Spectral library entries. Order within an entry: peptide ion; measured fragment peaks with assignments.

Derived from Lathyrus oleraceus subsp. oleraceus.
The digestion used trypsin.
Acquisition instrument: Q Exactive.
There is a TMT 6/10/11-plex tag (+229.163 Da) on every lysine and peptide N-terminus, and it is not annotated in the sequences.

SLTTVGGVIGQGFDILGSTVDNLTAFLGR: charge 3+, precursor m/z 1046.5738
[120.081 26] [imm. F]
[175.119 12] [y1]
[186.088 12] [int(GQ)]
[201.124 9] [int(TV)]
[227.103 10]
[230.170 19] [cleaved tag]
[232.140 20] [y2]
[243.109 7] [int(GQG)]
[253.247 26]
[255.255 19]
[257.263 13]
[259.267 12]
[345.225 13] [y3]
[430.287 14] [b2]
[470.168 9]
[472.785 6]
[492.293 17] [y4]
[531.334 18] [b3]
[563.329 7] [y5]
[614.373 6] [b4-H2O]
[632.381 40] [b4]
[664.380 9] [y6]
[703.455 7] [a5]
[707.403 6]
[731.450 38] [b5]
[788.471 19] [b6]
[845.491 100] [b7]
[891.507 32] [y8]
[916.569 27] [a8]
[944.562 92] [b8]
[1006.536 8] [y9]
[1057.649 27] [b9]
[1105.608 10] [y10]
[1299.745 15] [b12]
[1350.699 18] [y13]
[1351.720 24]
[1463.781 12] [y14]
[2344.013 7]
[2429.957 8]
[3035.456 8]
Match probability: 99%

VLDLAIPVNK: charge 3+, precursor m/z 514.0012
[169.133 26] [int(PV-CO)]
[173.150 2]
[186.153 1]
[188.160 2]
[197.128 6] [int(PV)]
[230.170 33] [cleaved tag]
[237.139 3]
[253.247 21]
[255.257 24]
[257.262 19]
[259.267 18]
[287.191 1]
[301.243 9] [a1]
[329.238 15] [b1]
[376.275 14] [y1]
[400.276 1]
[414.328 1] [a2]
[442.323 9] [b2]
[443.320 1]
[459.349 1]
[473.292 6] [y2-NH3]
[485.366 2]
[489.316 1]
[490.319 51] [y2]
[501.286 1]
[529.318 3]
[556.346 2]
[557.349 100] [b3]
[585.355 1]
[589.387 23] [y3]
[642.438 6] [a4]
[658.360 2]
[669.443 2]
[670.433 49] [b4]
[686.439 33] [y4]
[713.475 6] [a5]
[740.471 1]
[741.405 1]
[741.470 41] [b5]
[854.555 3] [b6]
Match probability: 99%